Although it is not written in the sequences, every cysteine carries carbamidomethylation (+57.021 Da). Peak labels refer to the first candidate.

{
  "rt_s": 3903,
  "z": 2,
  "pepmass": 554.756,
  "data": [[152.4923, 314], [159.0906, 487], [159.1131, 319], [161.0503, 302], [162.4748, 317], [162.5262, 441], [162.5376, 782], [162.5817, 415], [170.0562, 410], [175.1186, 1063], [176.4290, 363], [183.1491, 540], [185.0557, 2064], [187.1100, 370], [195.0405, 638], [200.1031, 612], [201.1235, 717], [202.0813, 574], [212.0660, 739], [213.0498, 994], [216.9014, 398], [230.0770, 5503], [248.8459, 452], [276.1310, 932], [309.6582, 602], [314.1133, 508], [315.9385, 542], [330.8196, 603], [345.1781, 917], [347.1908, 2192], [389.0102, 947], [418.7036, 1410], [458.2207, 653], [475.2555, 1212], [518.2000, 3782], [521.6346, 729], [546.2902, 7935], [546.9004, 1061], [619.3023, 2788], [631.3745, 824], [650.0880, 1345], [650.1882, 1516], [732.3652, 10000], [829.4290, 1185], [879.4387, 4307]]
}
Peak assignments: {"347.1908": "y_3 +AEK", "475.2555": "y_4 +Q", "546.2902": "y_5 +A", "732.3652": "y_6 +W", "879.4387": "y_7 +F", "230.0770": "b_2 +DN", "458.2207": "y_4-NH3", "212.0660": "b_2-H2O", "213.0498": "b_2-NH3", "202.0813": "a_2", "200.1031": "int AQ", "159.0906": "imm. W"}
Peptide call: DNFWAQAEK
Assignment confidence: 99%
Lower-ranked matches: -
Modifications: none
Theoretical neutral mass: 1107.4985 Da
Explained intensity: 54%
Backbone bonds with an ion: 5 of 8
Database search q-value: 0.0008
Source protein: Drebrin-like protein isoform X1 (LOC113070995, A0A6P6MUV3)
Position in protein: 177-185
Order not shown by the fragments: D1-N2, A7-K9

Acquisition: The sample was taken from Carassius carassius. Recorded for this sample: material: brain; extract: phosphopeptides (TiO2 enrichment). The proteins had been digested by trypsin. Which instrument? Q Exactive.